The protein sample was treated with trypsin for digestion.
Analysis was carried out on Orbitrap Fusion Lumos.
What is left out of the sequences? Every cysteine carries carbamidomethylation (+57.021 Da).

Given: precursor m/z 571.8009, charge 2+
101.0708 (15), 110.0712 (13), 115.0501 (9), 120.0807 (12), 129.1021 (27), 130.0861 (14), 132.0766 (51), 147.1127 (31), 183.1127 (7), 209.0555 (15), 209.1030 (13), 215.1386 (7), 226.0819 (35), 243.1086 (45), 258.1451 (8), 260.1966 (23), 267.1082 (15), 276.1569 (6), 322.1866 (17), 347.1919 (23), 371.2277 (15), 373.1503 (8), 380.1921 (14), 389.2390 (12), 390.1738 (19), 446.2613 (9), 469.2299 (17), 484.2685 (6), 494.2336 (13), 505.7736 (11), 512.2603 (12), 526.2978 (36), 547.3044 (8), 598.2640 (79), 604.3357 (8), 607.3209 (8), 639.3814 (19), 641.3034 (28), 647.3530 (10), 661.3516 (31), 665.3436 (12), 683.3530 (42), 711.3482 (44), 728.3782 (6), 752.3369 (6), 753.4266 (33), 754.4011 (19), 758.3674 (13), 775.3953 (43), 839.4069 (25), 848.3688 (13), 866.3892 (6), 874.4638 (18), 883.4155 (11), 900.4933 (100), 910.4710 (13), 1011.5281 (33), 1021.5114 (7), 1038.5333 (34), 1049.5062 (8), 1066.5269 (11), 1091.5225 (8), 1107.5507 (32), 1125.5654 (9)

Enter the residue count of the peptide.
The peptide is 9 residues long.

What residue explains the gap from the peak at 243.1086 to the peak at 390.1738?
The distance between the peaks is 147.0652, which fits the residue mass of phenylalanine (F), 147.0684.

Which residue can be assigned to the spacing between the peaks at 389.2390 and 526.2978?
The observed gap, 137.0588, agrees with the residue mass of histidine (H), 137.0589.

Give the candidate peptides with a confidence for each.
1. NQFNLHELK: high

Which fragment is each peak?
101.0708 → imm(Q)
110.0712 → imm(H)
120.0807 → imm(F)
129.1021 → y(1)-H2O
130.0861 → y(1)-NH3
147.1127 → y(1)
226.0819 → b(2)-NH3
243.1086 → b(2)
260.1966 → y(2)
371.2277 → y(3)-H2O
373.1503 → b(3)-NH3
380.1921 → internal-LHE
389.2390 → y(3)
390.1738 → b(3)
494.2336 → internal-NLHE
505.7736 → y(8)-H2O^2+
512.2603 → internal-FNLH
526.2978 → y(4)
639.3814 → y(5)
753.4266 → y(6)
900.4933 → y(7)
1011.5281 → y(8)-NH3

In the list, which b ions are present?
b2 and b3.

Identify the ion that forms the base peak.
You are looking at y(7) at m/z 900.4933, which corresponds to the last 7 residues (FNLHELK), charge 1+.